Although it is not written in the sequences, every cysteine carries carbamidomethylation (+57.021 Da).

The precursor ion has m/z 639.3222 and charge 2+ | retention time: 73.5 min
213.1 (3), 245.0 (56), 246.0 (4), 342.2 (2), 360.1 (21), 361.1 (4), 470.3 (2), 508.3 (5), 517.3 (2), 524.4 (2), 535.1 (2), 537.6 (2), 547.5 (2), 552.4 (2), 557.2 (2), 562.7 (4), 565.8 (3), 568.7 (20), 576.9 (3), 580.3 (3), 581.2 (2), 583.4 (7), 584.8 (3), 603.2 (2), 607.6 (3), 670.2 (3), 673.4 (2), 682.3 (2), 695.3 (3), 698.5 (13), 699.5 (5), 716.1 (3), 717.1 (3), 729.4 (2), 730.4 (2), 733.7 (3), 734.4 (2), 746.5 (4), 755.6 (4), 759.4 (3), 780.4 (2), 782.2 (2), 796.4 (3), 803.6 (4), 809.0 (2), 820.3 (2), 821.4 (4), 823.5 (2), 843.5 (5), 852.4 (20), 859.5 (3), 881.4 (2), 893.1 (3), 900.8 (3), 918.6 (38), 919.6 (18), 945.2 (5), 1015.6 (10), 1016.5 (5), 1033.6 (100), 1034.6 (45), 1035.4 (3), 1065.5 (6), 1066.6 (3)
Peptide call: VLTRLDGYDPE
Confidence in the match: 0.99
Theoretical neutral mass: 1276.6299 Da; Precursor mass error: -0.1 ppm; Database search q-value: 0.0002; Protein match: Serine--tRNA ligase, cytoplasmic (SPAC29A4.15, O14018); Residues whose order the peaks leave open: V1-L2, T3-R4, P10-E11
Marked peaks: 245.0 y2, 360.1 y3, 580.3 y5, 695.3 y6, 1065.5 y9, 470.3 b4, 583.4 b5, 698.5 b6, 755.6 b7, 918.6 b8, 1033.6 b9, 342.2 y3-H2O, 1015.6 b9-H2O, 361.1 y3 iso1, 699.5 b6 iso1, 919.6 b8 iso1, 1034.6 b9 iso1, 1066.6 y9 iso1

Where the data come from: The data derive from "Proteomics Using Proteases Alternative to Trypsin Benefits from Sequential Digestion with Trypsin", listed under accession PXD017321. Sample from Schizosaccharomyces pombe OY26. The sample: strain: oy26; material: whole cell lysate; extract: in-gel digest with GluC. Peptides were produced with Glu-C as the protease. Measured on LTQ Orbitrap Elite (CID). Fragment tolerance: 0.5 m/z.